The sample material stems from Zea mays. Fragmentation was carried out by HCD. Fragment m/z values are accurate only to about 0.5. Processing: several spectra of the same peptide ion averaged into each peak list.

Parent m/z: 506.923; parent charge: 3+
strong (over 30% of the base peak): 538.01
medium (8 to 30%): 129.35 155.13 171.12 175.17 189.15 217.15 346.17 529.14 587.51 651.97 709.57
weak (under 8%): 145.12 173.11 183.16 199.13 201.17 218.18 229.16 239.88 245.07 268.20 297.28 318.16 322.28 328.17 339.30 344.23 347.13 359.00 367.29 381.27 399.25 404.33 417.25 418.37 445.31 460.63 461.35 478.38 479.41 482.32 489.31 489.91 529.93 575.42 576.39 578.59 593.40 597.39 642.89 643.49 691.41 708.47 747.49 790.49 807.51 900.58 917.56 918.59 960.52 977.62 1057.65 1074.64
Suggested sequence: TDEVPGIVDDFRR (secure, 99%)
Modifications: none
Elemental formula: C65H103N19O23
Calculated monoisotopic mass: 1517.7474 Da
Intensity explained: 70%
Bonds covered: 10 of 12
Order not fixed by the main ion series: G6-I7, F11-R12
Identified fragments: 175.17 -> y1 | 189.15 -> a2 | 199.13 -> b2-H2O | 217.15 -> b2 | 239.88 -> y3^2+ | 297.28 -> y4^2+ | 328.17 -> b3-H2O | 346.17 -> b3 | 404.33 -> y6^2+ | 478.38 -> y3 | 479.41 -> y3 isotope | 489.31 -> y8^2+ | 529.14 -> y9-H2O^2+ or y9-NH3^2+ | 538.01 -> y9^2+ | 576.39 -> y4-NH3 | 587.51 -> y10^2+ | 593.40 -> y4 | 642.89 -> y11-H2O^2+ | 651.97 -> y11^2+ | 691.41 -> y5-NH3 | 708.47 -> y5 | 709.57 -> y12^2+ | 790.49 -> y6-NH3 | 807.51 -> y6 | 960.52 -> y8-NH3 | 977.62 -> y8 | 1074.64 -> y9